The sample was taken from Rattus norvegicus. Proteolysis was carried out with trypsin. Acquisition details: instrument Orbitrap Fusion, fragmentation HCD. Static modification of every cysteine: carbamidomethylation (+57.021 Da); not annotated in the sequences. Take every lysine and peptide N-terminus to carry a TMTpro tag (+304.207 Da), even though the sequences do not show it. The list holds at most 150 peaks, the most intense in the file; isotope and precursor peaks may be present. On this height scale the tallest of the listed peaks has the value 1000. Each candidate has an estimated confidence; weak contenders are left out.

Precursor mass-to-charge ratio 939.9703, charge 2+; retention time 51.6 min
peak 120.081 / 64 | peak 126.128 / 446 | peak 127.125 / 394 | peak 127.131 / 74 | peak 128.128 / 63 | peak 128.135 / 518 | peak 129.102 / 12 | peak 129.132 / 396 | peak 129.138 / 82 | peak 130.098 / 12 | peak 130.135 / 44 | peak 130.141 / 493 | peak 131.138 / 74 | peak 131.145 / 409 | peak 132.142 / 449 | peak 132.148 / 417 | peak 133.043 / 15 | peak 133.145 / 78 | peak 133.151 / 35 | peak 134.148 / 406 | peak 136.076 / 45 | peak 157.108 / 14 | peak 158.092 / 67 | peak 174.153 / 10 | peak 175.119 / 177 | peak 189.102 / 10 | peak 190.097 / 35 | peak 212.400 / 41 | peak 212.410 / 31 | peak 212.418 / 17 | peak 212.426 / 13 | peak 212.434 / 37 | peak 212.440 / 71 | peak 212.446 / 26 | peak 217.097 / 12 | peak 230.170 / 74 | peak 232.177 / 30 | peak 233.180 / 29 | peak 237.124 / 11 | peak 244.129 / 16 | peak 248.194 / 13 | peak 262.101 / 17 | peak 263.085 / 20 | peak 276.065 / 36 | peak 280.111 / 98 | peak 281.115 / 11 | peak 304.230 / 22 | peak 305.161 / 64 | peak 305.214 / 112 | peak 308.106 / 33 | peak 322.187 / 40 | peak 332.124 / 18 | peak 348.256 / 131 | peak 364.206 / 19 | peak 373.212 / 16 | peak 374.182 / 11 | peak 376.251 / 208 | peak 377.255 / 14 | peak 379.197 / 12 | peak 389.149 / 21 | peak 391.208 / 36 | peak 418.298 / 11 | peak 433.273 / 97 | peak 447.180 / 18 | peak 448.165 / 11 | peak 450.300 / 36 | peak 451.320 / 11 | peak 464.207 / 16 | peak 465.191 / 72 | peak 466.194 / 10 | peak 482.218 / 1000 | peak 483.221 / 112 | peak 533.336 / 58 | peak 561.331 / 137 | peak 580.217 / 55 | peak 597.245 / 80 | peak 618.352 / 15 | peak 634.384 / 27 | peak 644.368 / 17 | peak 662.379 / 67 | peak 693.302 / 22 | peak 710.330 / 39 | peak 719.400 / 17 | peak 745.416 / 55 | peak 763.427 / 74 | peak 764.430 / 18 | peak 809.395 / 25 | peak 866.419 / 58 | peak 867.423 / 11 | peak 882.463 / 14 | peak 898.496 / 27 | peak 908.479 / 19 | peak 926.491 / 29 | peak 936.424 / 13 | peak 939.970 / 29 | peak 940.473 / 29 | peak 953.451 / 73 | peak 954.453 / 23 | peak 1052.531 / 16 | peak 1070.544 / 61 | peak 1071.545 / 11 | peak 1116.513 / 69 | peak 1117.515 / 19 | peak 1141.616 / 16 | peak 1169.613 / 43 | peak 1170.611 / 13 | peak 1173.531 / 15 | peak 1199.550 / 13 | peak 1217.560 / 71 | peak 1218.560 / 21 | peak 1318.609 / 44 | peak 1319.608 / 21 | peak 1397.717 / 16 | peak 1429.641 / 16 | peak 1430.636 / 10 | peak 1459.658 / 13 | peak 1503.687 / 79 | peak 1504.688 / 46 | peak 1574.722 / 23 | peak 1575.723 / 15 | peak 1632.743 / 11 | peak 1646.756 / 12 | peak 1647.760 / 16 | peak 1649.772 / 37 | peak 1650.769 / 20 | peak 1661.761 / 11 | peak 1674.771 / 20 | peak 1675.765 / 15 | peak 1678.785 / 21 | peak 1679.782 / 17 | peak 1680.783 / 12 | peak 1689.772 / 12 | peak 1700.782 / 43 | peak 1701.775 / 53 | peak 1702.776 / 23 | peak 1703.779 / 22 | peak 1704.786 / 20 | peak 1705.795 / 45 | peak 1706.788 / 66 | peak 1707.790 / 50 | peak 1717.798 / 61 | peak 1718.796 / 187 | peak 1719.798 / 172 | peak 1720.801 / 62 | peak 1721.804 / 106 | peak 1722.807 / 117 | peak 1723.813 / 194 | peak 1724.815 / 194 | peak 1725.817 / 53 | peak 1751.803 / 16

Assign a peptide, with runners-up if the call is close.
AGQTTYSGVIDCFR (prob. 99%)

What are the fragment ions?
imm. F 120.08
reporter ion 126.13
reporter ion 127.13
reporter ion 127.13
reporter ion 128.13
reporter ion 128.14
reporter ion 129.13
reporter ion 129.14
reporter ion 130.14
reporter ion 130.14
reporter ion 131.14
reporter ion 131.15
reporter ion 132.14
reporter ion 132.15
imm. C(cam) 133.04
reporter ion 133.15
reporter ion 133.15
reporter ion 134.15
imm. Y 136.08
y1-H2O 157.11
y1-NH3 158.09
y1 175.12
int. SGV 244.13
int. DC 276.07
int. CF-CO 280.11
int. CF-CO 13C 281.12
y2-NH3 305.16
tag ion 305.21
int. CF 308.11
y2 322.19
a1 348.26
b1 376.25
b1 13C 377.26
int. IDC 389.15
b2 433.27
y3-H2O 464.21
y3-NH3 465.19
y3-NH3 13C 466.19
y3 482.22
y3 13C 483.22
a3 533.34
b3 561.33
y4-NH3 580.22
y4 597.25
a4 634.38
b4-H2O 644.37
b4 662.38
y5-NH3 693.30
y5 710.33
b5-H2O 745.42
b5 763.43
b5 13C 764.43
y6 809.40
y7 866.42
y7 13C 867.42
a6 898.50
b6-H2O 908.48
b6 926.49
y8-NH3 936.42
prec++ 939.97
prec++ 13C 940.47
y8 953.45
y8 13C 954.45
b8-H2O 1052.53
b8 1070.54
b8 13C 1071.55
y9 1116.51
y9 13C 1117.52
a9 1141.62
b9 1169.61
b9 13C 1170.61
y10-H2O 1199.55
y10 1217.56
y10 13C 1218.56
y11 1318.61
y11 13C 1319.61
b11 1397.72
y12-NH3 1429.64
y12-NH3 13C 1430.64
y13 1503.69
y13 13C 1504.69

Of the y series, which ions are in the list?
y1, y2, y3, y4, y5, y6, y7, y8, y9, y10, y11 and y13.

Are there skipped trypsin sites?
Zero missed sites.